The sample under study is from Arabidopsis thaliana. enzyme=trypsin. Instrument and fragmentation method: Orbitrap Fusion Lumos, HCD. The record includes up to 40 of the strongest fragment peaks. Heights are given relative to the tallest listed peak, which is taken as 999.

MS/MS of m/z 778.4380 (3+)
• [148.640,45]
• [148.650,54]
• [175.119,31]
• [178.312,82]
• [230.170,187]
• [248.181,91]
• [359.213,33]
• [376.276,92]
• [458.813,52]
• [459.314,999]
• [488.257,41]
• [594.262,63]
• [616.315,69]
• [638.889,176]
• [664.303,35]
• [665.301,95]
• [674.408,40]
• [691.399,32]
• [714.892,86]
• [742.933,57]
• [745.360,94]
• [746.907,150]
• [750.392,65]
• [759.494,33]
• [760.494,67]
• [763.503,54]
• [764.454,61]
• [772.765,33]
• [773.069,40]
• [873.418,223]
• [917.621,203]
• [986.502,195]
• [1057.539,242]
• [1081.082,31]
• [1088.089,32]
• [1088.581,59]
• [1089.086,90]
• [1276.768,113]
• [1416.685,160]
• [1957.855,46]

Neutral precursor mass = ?
It is 2332.292 Da, since (m/z − 1.00728) × 3 gives that value.

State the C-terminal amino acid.
K (lysine).

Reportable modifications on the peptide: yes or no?
Yes. Present: a TMT 6/10/11-plex tag on the N-terminus, a TMT 6/10/11-plex tag on K13 and a TMT 6/10/11-plex tag on K14.

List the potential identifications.
[TMT6plex]-EEQEQLAPFDPSK[TMT6plex]K[TMT6plex]
Match probability: 99%

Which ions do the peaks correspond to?
whole tag (230.170) | b1 (359.213) | y1 (376.276) | y4^2 (459.314) | b2 (488.257) | b3 (616.315) | y7^2 (638.889) | y8^2 (674.408) | b4 (745.360) | p-NH3^3 (772.765) | b5 (873.418) | y4 (917.621) | b6 (986.502) | b7 (1057.539) | y7 (1276.768) | b10 (1416.685)

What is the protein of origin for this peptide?
Eukaryotic translation initiation factor 2 subunit beta (EIF2B, Q41969), residues 10 to 23; it is shared, with other genes numbering 1.

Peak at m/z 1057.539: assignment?
m/z 1057.539 is identified as b7, representing the first 7 residues (EEQEQLA), charge 1+.

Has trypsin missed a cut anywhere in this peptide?
1 (after K13).